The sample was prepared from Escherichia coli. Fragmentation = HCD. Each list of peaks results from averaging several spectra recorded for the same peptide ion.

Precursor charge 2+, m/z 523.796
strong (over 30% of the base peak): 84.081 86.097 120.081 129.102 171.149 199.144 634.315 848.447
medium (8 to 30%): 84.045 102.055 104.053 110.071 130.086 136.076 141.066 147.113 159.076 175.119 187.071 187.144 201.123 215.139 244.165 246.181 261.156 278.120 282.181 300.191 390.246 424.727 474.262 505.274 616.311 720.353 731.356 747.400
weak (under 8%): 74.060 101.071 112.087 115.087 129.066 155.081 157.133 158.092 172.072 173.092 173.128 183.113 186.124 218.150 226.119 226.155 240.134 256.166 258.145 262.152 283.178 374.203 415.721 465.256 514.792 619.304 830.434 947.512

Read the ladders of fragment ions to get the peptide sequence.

At charge 2+, a precursor m/z of 523.796 gives a neutral mass of 1045.577 Da.

Take water plus a proton (19.018) as the start and read the y series from the C-terminus:
y1 147.113: +128.095 = K
y3 390.246: +243.133 = a gap that may be D + K, or R + S (this step gives no order)
y4 505.274: +115.028 = D
y5 634.315: +129.041 = E
y6 747.400: +113.085 = L/I
y7 848.447: +101.047 = T
y8 947.512: +99.065 = V
Last y ion to MH+: 99.07 = V

Beginning at a proton (1.007), read the b ions from the N-terminus:
b2 199.144: +198.137 = perhaps V + V
b3 300.191: +101.047 = T

Reading, N- to C-terminus: VVTLED<gap 243.133>K (unresolved stretches are given as masses). L = Leu or Ile.

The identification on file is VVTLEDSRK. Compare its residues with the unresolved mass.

243.133 = SR (calculated 243.133)
Whole peptide: calculated 1045.577 Da, measured 1045.577.

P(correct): 0.99
Annotated peaks: 171.15 = a2; 86.10 = L/I immonium; 848.45 = y7; 129.10 = y1-H2O; 199.14 = b2; 84.08 = K-NH3 immonium; 634.32 = y5; 187.14 = internal-TL-CO; 147.11 = y1; 424.73 = y7^2; 390.25 = y3; 747.40 = y6; 130.09 = y1-NH3; 505.27 = y4; 215.14 = internal-TL; 300.19 = b3; 84.05 = E-H2O immonium; 474.26 = y8^2; 102.06 = E immonium; 201.12 = internal-VT; 282.18 = b3-H2O; 74.06 = T immonium; 374.20 = y6^2; 112.09 = R-NH3 immonium; 514.79 = precursor-H2O^2; 173.13 = internal-VT-CO; 465.26 = y8-H2O^2; 830.43 = y7-H2O; 947.51 = y8; 183.11 = internal-VT-H2O; 415.72 = y7-H2O^2